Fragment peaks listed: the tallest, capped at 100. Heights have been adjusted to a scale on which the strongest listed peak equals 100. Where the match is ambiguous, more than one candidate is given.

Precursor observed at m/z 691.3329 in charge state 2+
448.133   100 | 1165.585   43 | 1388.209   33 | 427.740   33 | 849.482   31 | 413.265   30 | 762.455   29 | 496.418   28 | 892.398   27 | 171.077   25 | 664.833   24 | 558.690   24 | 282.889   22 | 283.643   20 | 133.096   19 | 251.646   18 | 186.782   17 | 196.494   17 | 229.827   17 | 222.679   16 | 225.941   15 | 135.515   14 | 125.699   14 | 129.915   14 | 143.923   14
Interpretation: TDSDNSLIDVFR, very likely
Modifications: none | Molecular formula: C58H92N16O23 | Calculated monoisotopic mass: 1380.6521 Da | Neutral mass: 1380.651 Da | Residues whose order the peaks leave open: T1-D2, S3-N5, L7-R12
Interpreted peaks: y6 = 762.455, y7 = 849.482, y10 = 1165.585

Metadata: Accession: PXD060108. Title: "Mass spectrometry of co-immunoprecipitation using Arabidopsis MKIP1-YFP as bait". Organism(s): Arabidopsis thaliana. The sample: strain: Col-0; extract: anti-YFP co-immunoprecipitate. Digestion of the proteins employed trypsin. The instrument was Q Exactive. Fragments with a clear isotope pattern were recalculated as singly charged ions.